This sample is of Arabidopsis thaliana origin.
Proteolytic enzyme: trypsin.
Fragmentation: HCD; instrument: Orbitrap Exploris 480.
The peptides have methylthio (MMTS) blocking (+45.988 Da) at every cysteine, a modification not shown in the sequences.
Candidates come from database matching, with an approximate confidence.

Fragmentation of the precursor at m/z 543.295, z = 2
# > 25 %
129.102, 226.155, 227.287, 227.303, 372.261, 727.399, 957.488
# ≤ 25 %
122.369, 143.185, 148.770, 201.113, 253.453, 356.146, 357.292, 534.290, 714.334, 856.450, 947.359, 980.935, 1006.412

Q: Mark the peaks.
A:
y(3): 372.261
y(6): 727.399
y(7): 856.450
y(8): 957.488
b(6): 714.334
y(1)-H2O: 129.102
prec-H2O^2: 534.290
int(EPE): 356.146

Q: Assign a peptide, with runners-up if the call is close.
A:
#1 KTEPEEPKK [0.99]

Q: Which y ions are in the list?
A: y3, y6, y7 and y8.

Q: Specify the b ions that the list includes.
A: b6.

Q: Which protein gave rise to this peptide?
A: Nucleic acid-binding, OB-fold-like protein (At2g40660, Q93VB0), residues 192 to 200; number of other genes with the same peptide: 1.